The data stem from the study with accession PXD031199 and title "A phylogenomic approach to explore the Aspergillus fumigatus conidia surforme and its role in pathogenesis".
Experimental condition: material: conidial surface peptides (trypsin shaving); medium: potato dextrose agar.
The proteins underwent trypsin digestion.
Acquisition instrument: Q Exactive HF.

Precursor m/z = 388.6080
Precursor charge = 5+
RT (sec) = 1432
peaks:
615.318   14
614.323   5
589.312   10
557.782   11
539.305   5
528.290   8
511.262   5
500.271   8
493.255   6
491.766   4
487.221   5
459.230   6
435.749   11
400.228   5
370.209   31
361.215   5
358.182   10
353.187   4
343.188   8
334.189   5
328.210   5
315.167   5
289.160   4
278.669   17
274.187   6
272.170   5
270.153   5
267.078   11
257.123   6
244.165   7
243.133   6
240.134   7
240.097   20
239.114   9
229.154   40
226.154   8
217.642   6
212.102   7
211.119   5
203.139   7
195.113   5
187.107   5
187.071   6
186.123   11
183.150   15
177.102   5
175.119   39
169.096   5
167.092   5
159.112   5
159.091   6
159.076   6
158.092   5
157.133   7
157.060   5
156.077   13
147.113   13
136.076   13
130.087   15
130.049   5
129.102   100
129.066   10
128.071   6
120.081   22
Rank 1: SNREKPLDEGKEPQRR (99%)
Modified residues: none | Matched intensity: 25% | Cleavages seen: 10 of 15 | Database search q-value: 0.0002 | Stretches of unproven order: S1-R3, G10-K11, P13-R15
Identified fragments: 175.12 (y1), 278.67 (y4^2+), 615.32 (b5), 435.75 (y7^2+), 557.78 (y9^2+), 358.18 (b3), 528.29 (internal NREK), 343.19 (y5^2+), 500.27 (y8^2+), 459.23 (a4), 270.15 (y4-17^2+), 158.09 (y1-17), 511.26 (internal EPQR), 614.32 (y10^2+), 334.19 (y5-18^2+), 487.22 (b4), 539.31 (y4-17), 315.17 (internal EGK)